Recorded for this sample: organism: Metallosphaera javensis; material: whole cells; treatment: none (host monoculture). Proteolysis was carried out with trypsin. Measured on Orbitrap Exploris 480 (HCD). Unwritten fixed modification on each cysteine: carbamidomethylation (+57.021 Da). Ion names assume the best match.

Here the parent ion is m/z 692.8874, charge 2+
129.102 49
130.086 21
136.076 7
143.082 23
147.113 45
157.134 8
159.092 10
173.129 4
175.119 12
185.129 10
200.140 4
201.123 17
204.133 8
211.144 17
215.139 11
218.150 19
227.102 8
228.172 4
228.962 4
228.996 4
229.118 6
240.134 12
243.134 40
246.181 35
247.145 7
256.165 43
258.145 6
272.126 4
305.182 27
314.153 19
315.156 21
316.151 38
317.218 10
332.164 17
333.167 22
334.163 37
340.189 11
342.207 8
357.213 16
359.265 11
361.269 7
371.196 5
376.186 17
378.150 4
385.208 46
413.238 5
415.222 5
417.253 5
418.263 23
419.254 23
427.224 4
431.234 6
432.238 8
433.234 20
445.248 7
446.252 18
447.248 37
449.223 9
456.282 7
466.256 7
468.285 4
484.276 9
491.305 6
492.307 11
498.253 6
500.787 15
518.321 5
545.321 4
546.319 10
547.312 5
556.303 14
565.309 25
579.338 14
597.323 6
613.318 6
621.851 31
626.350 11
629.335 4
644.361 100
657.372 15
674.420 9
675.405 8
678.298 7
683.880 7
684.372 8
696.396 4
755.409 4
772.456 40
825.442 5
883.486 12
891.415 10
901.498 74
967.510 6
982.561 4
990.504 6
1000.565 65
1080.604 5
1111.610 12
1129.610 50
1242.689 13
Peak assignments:
* 644.361 = y6
* 901.498 = y8
* 1000.565 = y9
* 1129.610 = y10
* 129.102 = y1-H2O
* 385.208 = b4
* 147.113 = y1
* 256.165 = b3
* 772.456 = y7
* 243.134 = internal-LE
* 621.851 = y11²⁺
* 305.182 = y3
* 565.309 = y10²⁺
* 143.082 = b2
* 418.263 = y4
* 130.086 = y1-NH3
* 218.150 = y2
* 201.123 = y2-NH3
* 357.213 = a4
* 657.372 = y12²⁺
* 500.787 = y9²⁺
* 556.303 = y10-H2O²⁺
* 1242.689 = y11
* 240.134 = internal-EK-H2O
* 883.486 = y8-H2O
* 215.139 = internal-LE-CO
* 340.189 = internal-PEI
* 626.350 = y6-H2O
* 185.129 = internal-AL
* 484.276 = b5
* 157.134 = internal-AL-CO
* 227.102 = internal-PE
* 684.372 = parent-NH3²⁺
* 456.282 = a5
* 683.880 = parent-H2O²⁺
* 498.253 = internal-PEISA
* 258.145 = internal-EK
* 229.118 = internal-EV
* 967.510 = b9
* 613.318 = b6
* 547.312 = y5
* 413.238 = internal-ALEV
* 228.172 = a3
* 982.561 = y9-H2O
* 468.285 = internal-KPEI
* 200.140 = y2-H2O
Sequences that fit: {"AALEVEKPEISAK": "99%"}
Modified residues: none
Calculated mass: 1383.7609 Da
Mass error: -0.5 ppm
Matched intensity: 62%
Bonds covered: 12 of 12
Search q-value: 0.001
Precursor neutral mass: 1383.760 Da
Order not shown by the fragments: none